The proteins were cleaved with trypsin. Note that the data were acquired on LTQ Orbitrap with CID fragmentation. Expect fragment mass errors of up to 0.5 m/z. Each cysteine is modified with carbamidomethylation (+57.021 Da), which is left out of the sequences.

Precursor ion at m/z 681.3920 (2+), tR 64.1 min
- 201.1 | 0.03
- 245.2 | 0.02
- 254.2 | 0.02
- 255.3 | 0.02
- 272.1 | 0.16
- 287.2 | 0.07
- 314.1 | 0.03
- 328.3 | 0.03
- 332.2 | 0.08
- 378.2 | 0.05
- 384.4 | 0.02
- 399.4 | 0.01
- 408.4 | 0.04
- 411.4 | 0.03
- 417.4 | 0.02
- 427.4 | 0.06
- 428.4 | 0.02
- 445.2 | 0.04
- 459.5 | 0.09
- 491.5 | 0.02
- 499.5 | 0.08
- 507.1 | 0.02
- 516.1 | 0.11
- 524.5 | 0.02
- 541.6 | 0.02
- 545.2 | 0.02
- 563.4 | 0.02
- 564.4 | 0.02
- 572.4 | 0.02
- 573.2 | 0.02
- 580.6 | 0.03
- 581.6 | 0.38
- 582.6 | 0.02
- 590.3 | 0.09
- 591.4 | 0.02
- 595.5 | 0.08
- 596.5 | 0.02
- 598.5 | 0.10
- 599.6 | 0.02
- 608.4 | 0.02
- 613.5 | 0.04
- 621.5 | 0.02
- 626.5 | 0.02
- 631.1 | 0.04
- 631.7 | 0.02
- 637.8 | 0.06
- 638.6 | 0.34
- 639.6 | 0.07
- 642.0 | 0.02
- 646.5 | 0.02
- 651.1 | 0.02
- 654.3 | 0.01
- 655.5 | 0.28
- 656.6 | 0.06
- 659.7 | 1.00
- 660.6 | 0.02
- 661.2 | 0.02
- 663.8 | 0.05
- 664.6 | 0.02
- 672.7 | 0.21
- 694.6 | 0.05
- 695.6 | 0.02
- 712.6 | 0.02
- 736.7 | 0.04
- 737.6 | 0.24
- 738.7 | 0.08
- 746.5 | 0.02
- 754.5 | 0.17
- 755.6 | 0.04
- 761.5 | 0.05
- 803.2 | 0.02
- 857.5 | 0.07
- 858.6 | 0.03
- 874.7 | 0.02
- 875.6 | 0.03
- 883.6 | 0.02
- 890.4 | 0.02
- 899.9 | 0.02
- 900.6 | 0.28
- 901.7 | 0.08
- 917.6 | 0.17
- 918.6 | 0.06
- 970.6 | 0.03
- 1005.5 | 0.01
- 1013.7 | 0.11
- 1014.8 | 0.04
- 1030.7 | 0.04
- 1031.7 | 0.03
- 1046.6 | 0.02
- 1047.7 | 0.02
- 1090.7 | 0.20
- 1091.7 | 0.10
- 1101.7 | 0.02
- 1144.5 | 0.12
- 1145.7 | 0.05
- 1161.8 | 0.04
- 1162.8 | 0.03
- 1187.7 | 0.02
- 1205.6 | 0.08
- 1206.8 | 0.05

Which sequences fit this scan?
TVMLYVGGLRPR 99%

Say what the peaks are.
y2	272.1
y5	598.5
y6	655.5
y7	754.5
y8	917.6
y8++	459.5
y9	1030.7
y9++	516.1
y10	1161.8
y10++	581.6
b2	201.1
b3	332.2
b4	445.2
b5	608.4
b10	1090.7
b11	1187.7
y3-NH3	411.4
y6-NH3	638.6
y7-NH3	737.6
y8-NH3	900.6
y9-NH3	1013.7
b3-H2O	314.1
b4-H2O	427.4
b5-H2O	590.3
parent-H2O++	672.7
b5-H2O M+1	591.4
y5 M+1	599.6
y6-NH3 M+1	639.6
y6 M+1	656.6
y7-NH3 M+1	738.7
y7 M+1	755.6
y8-NH3 M+1	901.7
y8 M+1	918.6
y9-NH3 M+1	1014.8
y9 M+1	1031.7
b10 M+1	1091.7
y10 M+1	1162.8

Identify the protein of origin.
Nitrogenase protein alpha chain (nifD, A0A4Q8XSD5, Rhizobium leguminosarum), residues 358 to 369 (other genes whose proteins hold it: 1).

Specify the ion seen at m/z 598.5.
mz=598.5; ion=y5; description=the last 5 residues (GLRPR), charge 1+

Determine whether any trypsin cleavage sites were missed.
No site was missed.

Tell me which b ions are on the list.
b2, b3, b4, b5, b10 and b11.